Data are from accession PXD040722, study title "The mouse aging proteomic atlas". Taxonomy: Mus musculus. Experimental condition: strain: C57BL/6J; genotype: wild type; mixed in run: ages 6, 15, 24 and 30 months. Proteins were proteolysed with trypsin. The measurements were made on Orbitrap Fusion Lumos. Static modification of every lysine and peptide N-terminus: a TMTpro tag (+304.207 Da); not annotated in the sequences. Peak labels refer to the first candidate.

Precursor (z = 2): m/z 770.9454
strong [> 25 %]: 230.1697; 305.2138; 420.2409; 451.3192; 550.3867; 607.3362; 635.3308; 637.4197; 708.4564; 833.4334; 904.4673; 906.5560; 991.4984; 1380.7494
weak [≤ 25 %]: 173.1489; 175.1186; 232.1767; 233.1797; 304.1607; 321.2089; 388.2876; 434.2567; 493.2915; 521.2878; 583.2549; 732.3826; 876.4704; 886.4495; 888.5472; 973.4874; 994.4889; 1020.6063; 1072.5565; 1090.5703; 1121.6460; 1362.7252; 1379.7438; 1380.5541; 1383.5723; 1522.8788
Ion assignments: 451.32 = y1 +K, 550.39 = y2 +V, 637.42 = y3 +S, 708.46 = y4 +A, 906.56 = y6 +PT, 1020.61 = y7 +N, 1121.65 = y8 +T, 420.24 = b1 +D, 521.29 = b2 +T, 635.33 = b3 +N, 732.38 = b4 +P, 833.43 = b5 +T, 904.47 = b6 +A, 991.50 = b7 +S, 1090.57 = b8 +V, 888.55 = y6-H2O, 886.45 = b6-H2O, 973.49 = b7-H2O, 1072.56 = b8-H2O, 493.29 = a2, 607.34 = a3, 876.47 = a6, 305.21 = intact tag
Matches:
1) DTNPTASVK 0.99
Formula: C54[13C]14H115N13[15N]4O22
Theoretical neutral mass: 1539.8754 Da
Explained intensity: 72%
Bond coverage: 8 of 8
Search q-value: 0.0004
From protein: Hexokinase HKDC1 (Hkdc1, Q91W97)
Neutral mass: 1539.876 Da